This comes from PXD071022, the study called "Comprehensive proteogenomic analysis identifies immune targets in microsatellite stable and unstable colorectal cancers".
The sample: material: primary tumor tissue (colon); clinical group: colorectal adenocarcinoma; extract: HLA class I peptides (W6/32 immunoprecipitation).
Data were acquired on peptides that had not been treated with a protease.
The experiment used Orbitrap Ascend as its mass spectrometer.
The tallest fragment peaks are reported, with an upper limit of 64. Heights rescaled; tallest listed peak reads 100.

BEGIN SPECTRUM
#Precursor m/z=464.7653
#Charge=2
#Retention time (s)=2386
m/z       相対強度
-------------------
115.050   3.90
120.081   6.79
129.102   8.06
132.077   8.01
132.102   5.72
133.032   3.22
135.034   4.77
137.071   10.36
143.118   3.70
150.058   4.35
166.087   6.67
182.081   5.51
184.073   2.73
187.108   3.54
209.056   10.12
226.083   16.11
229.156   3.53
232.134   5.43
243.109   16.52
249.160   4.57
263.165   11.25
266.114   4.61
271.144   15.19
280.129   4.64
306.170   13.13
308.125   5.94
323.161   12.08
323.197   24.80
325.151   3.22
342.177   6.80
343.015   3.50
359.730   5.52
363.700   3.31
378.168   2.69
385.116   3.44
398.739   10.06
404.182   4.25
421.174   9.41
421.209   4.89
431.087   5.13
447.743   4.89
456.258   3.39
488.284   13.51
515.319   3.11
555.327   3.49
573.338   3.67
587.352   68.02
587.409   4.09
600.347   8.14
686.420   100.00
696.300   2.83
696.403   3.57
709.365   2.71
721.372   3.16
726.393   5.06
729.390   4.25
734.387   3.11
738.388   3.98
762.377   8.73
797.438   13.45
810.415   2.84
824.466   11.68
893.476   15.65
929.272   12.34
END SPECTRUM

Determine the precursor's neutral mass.
927.516 Da, from (m/z − 1.00728) × 2.

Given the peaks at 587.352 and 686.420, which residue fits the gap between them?
Subtraction gives 99.068, which matches the residue mass of valine (V) (99.068).

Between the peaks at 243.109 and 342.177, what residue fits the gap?
It works out to 99.068, which fits valine (V) (residue mass 99.068).

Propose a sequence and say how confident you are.
NQVVREAI (99%)

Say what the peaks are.
* 686.420 = y6
* 587.352 = y5
* 243.109 = b2
* 226.083 = b2-NH3
* 488.284 = y4
* 398.739 = y7-H2O++
* 342.177 = b3
* 132.102 = y1
* 726.393 = b6
* 456.258 = int VREA
* 363.700 = b6++
* 325.151 = b3-NH3
* 709.365 = b6-NH3